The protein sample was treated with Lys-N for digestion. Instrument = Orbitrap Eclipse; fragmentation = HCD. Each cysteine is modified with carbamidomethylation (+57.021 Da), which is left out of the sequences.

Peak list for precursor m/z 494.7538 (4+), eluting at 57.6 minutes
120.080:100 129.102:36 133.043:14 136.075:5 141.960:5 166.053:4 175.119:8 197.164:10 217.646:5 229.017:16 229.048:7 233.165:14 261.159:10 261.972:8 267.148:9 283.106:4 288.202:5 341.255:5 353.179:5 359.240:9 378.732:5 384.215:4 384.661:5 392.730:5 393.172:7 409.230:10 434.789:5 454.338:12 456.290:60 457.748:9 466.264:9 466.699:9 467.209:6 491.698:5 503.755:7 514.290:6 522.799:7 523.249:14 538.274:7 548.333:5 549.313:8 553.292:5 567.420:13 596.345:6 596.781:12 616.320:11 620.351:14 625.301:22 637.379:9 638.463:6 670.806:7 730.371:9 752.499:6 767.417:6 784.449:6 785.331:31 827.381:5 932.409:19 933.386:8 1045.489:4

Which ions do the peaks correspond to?
409.230 y3, 538.274 y4, 625.301 y5, 785.331 y6, 393.172 y6²⁺, 932.409 y7, 466.699 y7²⁺, 1045.489 y8, 523.249 y8²⁺, 596.781 y9²⁺, 637.379 b6, 784.449 b7, 392.730 b7²⁺, 466.264 b8²⁺, 522.799 b9²⁺, 596.345 b10²⁺, 384.661 y6-NH3²⁺, 548.333 b5-H2O, 549.313 b5-NH3, 620.351 b6-NH3, 767.417 b7-NH3, 384.215 b7-NH3²⁺, 457.748 b8-NH3²⁺, 514.290 b9-NH3²⁺, 233.165 int. FL-CO, 261.159 int. FL, 353.179 int. PPSA, 120.080 immonium F, 133.043 immonium C(cam)

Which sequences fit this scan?
1) KRPPSAFFLFCSEHRP 99%
Probable second peptide in the scan: KLVILANNCPALR, charge 3, m/z 494.63; its peaks: 175.119 y1, 288.202 y2, 341.255 b3, 359.240 y3, 454.338 b4, 456.290 y4, 567.420 b5, 616.320 y5, 638.463 b6, 730.371 y6, 752.499 b7